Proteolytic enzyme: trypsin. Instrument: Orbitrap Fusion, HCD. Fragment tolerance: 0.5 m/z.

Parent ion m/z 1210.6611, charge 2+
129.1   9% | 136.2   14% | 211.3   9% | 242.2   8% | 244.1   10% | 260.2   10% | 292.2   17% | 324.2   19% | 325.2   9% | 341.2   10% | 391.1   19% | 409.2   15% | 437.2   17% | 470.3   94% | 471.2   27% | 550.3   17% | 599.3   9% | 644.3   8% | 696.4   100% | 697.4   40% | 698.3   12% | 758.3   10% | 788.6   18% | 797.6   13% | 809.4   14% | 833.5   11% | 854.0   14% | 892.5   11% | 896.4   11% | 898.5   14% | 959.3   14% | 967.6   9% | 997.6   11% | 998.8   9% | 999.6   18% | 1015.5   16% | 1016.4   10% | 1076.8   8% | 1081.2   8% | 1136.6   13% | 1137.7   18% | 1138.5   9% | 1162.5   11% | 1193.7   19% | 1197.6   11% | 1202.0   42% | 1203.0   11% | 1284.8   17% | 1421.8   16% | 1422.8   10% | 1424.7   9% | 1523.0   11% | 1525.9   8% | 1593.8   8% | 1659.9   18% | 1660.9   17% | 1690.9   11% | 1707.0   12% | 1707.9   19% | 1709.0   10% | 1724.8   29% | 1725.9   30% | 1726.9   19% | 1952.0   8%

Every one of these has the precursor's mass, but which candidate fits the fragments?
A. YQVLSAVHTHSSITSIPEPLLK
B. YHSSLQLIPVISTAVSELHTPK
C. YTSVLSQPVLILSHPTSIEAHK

The answer is A.

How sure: 99%
Ions assigned: 129.1 y1-18, 242.2 y2-18, 260.2 y2, 292.2 b2, 391.1 b3, 470.3 y4, 471.2 y4 M+1, 599.3 y5, 644.3 b6-18, 696.4 y6, 697.4 y6 M+1, 809.4 y7, 896.4 y8, 898.5 b8, 997.6 y9, 999.6 b9, 1081.2 b20^2, 1136.6 b10, 1137.7 b21^2, 1197.6 y11, 1202.0 precursor-18^2, 1284.8 y12, 1421.8 y13, 1422.8 y13 M+1, 1523.0 y14, 1593.8 b15-18, 1659.9 y15, 1660.9 y15 M+1, 1707.9 b16-17, 1709.0 b16-17 M+1, 1724.8 b16, 1725.9 b16 M+1